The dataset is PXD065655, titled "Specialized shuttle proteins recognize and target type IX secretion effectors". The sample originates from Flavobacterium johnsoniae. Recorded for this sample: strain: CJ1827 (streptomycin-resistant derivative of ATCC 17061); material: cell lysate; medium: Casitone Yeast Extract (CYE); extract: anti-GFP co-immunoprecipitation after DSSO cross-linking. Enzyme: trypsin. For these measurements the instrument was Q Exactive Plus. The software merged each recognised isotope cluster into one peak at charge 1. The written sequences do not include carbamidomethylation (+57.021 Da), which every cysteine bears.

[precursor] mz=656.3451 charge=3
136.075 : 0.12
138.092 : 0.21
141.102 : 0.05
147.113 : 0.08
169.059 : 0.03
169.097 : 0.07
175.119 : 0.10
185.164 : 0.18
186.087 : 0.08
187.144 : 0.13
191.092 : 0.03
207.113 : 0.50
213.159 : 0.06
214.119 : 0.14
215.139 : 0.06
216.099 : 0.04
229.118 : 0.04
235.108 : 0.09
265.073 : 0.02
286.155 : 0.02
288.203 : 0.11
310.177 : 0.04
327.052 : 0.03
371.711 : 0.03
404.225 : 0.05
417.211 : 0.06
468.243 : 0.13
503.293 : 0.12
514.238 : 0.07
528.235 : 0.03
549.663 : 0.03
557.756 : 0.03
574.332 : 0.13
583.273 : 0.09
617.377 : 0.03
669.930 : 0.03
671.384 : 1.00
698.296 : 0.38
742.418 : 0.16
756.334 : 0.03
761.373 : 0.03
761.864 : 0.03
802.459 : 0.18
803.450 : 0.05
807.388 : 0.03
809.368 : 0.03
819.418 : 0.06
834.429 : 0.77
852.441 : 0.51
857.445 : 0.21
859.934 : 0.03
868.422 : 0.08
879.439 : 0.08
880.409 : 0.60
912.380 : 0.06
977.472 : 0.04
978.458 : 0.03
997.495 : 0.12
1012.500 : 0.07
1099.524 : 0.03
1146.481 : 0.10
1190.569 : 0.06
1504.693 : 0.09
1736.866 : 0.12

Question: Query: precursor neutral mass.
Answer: Multiplying (m/z − 1.00728) by 3 gives a neutral mass of 1966.013 Da.

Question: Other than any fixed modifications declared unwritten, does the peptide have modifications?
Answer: No reportable modification.

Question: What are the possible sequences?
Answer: VNAGKPDLSDLDAPAVTQR
Confidence in the match: very high, 99%
Other possibilities: -

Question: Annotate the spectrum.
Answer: 671.384 y6+, 857.445 y8+, 742.418 y7+, 214.119 b2+, 574.332 y5+, 997.495 b10+, 503.293 y4+, 175.119 y1+, 404.225 y3+, 371.711 y7++

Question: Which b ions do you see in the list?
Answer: b2 and b10.

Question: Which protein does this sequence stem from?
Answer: S1/P1 Nuclease (SAMN05444388_110104, A0A1M5SRC4), residues 284 to 302.

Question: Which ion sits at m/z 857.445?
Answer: The signal at m/z 857.445 is annotated y8+: the last 8 residues (DAPAVTQR), charge 1+.

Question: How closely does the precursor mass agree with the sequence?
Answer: Theoretical m/z = 656.3446, thus error = +0.8 ppm.